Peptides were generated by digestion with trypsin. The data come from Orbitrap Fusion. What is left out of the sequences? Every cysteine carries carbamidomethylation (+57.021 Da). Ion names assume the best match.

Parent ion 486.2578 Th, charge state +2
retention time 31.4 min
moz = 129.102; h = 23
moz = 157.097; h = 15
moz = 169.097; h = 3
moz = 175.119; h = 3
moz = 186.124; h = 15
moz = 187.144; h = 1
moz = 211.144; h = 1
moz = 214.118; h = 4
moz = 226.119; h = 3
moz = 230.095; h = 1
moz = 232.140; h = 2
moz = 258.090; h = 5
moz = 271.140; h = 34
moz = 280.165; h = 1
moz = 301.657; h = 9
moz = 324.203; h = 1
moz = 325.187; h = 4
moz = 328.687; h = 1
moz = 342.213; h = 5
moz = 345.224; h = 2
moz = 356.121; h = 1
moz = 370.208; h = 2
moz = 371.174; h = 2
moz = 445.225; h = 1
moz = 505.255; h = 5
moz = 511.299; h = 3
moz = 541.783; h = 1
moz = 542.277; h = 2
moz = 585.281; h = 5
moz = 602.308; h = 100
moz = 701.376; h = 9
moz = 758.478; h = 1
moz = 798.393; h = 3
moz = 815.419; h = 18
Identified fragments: {"175.119": "y1", "232.140": "y2", "345.224": "y3", "505.255": "y4", "602.308": "y5", "301.657": "y5(2+)", "701.376": "y6", "815.419": "y7", "157.097": "b2", "271.140": "b3", "370.208": "b4", "585.281": "y5-NH3", "798.393": "y7-NH3", "129.102": "a2", "342.213": "a4", "186.124": "internal VN-CO", "214.118": "internal VN", "230.095": "internal PC-CO", "258.090": "internal PC", "371.174": "internal PCL"}
Assignment: GVNVPCLGR, 0.99
Modifications: only the fixed ones
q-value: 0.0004
Precursor neutral mass: 970.501 Da
Order not shown by the fragments: G1-V2